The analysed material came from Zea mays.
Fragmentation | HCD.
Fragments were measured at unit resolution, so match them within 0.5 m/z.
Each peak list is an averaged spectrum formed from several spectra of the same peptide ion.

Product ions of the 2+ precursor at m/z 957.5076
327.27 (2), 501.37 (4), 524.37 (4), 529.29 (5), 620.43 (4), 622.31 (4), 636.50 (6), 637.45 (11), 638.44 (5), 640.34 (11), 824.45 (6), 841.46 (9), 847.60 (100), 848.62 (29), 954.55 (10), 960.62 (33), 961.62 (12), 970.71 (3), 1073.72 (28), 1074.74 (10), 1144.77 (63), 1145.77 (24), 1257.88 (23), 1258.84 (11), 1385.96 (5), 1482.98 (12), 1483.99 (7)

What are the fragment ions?
ion	m/z
y5+	637.45
y7+ +PL	847.60
y8+ +L	960.62
y9+ +L	1073.72
y10+ +A	1144.77
y11+ +I	1257.88
y12+ +Q	1385.96
y13+ +P	1482.98
b5+	529.29
b8+ +QIA	841.46
b9+ +L	954.55
b6-NH3+	640.34
b8-NH3+	824.45
a5+	501.37
y5+ isotope	638.44
y7+ isotope	848.62
y8+ isotope	961.62
y9+ isotope	1074.74
y10+ isotope	1145.77
y11+ isotope	1258.84
y13+ isotope	1483.99

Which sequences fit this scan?
DDSNPQIALLPLHPDLR [very strong, 99%]

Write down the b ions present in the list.
b5, b8 and b9.

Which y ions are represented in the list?
y5, y7, y8, y9, y10, y11, y12 and y13.

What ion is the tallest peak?
That peak, m/z 847.60, is y7+: the last 7 residues (PLHPDLR), charge 1+.

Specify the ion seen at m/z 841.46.
Identity of m/z 841.46: b8+ - the first 8 residues (DDSNPQIA), charge 1+.